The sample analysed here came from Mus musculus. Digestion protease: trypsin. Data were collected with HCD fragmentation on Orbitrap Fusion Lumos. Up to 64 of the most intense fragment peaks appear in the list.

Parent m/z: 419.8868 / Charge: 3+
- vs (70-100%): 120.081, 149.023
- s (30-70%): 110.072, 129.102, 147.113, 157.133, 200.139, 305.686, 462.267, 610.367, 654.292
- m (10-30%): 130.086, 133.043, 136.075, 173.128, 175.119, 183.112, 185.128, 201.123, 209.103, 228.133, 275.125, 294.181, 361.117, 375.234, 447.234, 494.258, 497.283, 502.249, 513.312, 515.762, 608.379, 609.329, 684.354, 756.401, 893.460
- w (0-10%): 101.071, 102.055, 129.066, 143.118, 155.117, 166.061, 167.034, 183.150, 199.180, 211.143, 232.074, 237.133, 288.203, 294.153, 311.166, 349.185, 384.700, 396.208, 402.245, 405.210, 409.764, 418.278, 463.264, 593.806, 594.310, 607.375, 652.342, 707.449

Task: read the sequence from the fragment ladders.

The neutral mass calculated from the precursor m/z 419.8868 and charge 3+ is 1256.639 Da.

Reading the y ions from the C-terminus, with water plus a proton (19.018) as the start:
y1 175.119: +156.101 = R
y2 288.203: +113.084 = L/I
y3 375.234: +87.031 = S
y4 462.267: +87.033 = S
y5 609.329: +147.062 = F
y6 756.401: +147.072 = F
y7 893.460: +137.059 = H
From: last y ion; to: whole peptide (MH+); difference: 364.19 = an unread stretch

The b series is read from the N-terminus and starts from a proton (1.007):
b ion 129.066: +128.059 = a gap (could be Q, or A + G, in either order)
b ion 228.133: +99.067 = V
b ion 502.249: +274.116 = a gap consistent with H + H

Given the precursor mass, the b ion at 228.133 and the y ion at 893.460 break bonds that are 137.06 apart: H

So far the sequence reads [128.059]VHHFFSSLR, with masses in place of the unread parts. L stands for leucine or isoleucine, which have the same mass.

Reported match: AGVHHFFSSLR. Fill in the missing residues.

Gap 128.059 -> AG (128.059)
The whole peptide comes to 1256.641 Da, against 1256.639 measured.

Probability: 0.99
Peak identities:
- a2, 101.071
- imm. H, 110.072
- imm. F, 120.081
- b2, 129.066
- y1, 175.119
- a3, 200.139
- b3, 228.133
- y2, 288.203
- internal-GVH, 294.153
- y3, 375.234
- y10^3, 396.208
- y7^2, 447.234
- y4, 462.267
- b5, 502.249
- y8^2, 515.762
- y10^2, 593.806
- y5, 609.329
- y6, 756.401
- y7, 893.460